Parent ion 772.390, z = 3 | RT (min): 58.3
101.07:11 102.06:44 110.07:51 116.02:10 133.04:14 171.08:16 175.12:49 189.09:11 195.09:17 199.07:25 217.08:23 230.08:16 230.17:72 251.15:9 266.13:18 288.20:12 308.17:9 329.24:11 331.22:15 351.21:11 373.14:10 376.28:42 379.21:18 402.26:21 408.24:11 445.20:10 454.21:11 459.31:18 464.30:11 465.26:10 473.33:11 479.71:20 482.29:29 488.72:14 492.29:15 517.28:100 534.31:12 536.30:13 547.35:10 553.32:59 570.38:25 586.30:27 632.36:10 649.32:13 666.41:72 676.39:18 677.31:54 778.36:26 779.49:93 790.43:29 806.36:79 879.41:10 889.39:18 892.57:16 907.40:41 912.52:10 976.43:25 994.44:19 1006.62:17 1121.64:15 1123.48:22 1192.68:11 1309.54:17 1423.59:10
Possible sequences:
  (tmt)-TADC(cam)ETSEADNILLAGHLR | 99%
Monoisotopic mass: 2314.1426 Da
Intensity explained: 78%
Bond coverage: 17 of 18
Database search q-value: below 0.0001
Protein: Ubiquitin carboxyl-terminal hydrolase 24 (Usp24, B1AY13)
Neutral mass: 2314.148 Da
Peaks accounted for:
102.06 immonium E
110.07 immonium H
133.04 immonium C(cam)
171.08 internal TS-H2O
175.12 y1
189.09 internal TS
195.09 internal GH
199.07 internal SE-H2O
217.08 internal SE
230.08 internal DN
230.17 tag ion
251.15 internal HL
266.13 internal AGH
288.20 y2
308.17 internal GHL
331.22 b1
379.21 internal LAGH
402.26 b2
408.24 y3-NH3
465.26 y4-NH3
482.29 y4
517.28 b3
536.30 y5-NH3
553.32 y5
649.32 a4
666.41 y6
677.31 b4
778.36 a5
779.49 y7
806.36 b5
879.41 a6
889.39 b6-H2O
892.57 y8
907.40 b6
976.43 b7-H2O
994.44 b7
1006.62 y9
1121.64 y10
1123.48 b8
1192.68 y11
1309.54 b10
1423.59 b11

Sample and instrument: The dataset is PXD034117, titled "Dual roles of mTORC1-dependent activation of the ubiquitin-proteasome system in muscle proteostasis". The sample is from Mus musculus. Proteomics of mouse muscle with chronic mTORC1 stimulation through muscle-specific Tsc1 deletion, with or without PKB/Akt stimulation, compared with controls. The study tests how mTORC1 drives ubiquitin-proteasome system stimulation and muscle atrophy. Conditions of this sample: material: skeletal muscle. The protease used was trypsin. Measurements were performed with Q Exactive HF as the instrument.